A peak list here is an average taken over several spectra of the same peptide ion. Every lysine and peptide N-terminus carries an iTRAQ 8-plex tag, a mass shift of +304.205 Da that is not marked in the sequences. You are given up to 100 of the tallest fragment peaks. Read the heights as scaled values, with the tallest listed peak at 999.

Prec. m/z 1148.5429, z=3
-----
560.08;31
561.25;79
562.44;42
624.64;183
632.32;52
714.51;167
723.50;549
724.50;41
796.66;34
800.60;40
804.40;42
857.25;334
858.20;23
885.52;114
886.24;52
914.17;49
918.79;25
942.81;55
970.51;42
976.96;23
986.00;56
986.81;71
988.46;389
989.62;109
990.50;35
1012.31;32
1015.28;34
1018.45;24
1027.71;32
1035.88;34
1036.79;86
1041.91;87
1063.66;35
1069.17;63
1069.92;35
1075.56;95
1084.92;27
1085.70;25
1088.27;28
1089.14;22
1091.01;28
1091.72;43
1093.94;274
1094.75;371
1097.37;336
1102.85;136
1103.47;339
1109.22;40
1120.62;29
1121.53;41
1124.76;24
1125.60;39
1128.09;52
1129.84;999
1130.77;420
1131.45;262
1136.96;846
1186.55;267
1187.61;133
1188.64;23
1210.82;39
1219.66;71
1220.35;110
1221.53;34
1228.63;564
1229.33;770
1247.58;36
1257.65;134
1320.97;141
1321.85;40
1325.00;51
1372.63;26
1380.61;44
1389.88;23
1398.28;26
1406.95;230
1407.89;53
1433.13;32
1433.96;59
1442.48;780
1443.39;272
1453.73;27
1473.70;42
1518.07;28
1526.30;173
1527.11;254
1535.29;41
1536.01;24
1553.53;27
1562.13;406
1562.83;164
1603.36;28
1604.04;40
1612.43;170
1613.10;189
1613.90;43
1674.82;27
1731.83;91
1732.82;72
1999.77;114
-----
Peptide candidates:
1. AYGAEGHQEPTPGLGGGSTDAPTPSGDAPAATTT - near certain
PTMs: only the fixed ones | Share of listed intensity explained: 49% | Cleavages seen: 14 of 33
Annotated peaks:
| m/z | ion |
|---|---|
| 1129.84 | b21++ |
| 1442.48 | b28++ |
| 1228.63 | b23++ |
| 723.50 | b11++ |
| 1562.13 | b31++ |
| 988.46 | y11 |
| 857.25 | b14++ |
| 1093.94 | b20++ |
| 1186.55 | y13 |
| 1406.95 | b27++ |
| 624.64 | b9++ |
| 1612.43 | b32++ |
| 714.51 | b11-H2O++ |
| 1320.97 | b25++ |
| 1257.65 | y14 |
| 1187.61 | y13 iso1 |
| 885.52 | b15++ |
| 989.62 | y11 iso1 |
| 1731.83 | y20 |
| 1036.79 | b19++ |
| 561.25 | y6 |
| 1732.82 | y20 iso1 |
| 986.00 | b18++ |
| 632.32 | y7 |
| 804.40 | y9 |
| 1473.70 | y16 |
| 970.51 | y11-H2O |
| 1247.58 | b9 |
| 1674.82 | y19 |
| 1372.63 | y15 |

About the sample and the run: Taxon: Arabidopsis thaliana. Dissociation method: CID. Low-resolution MS/MS; allow 0.5 m/z on fragment masses.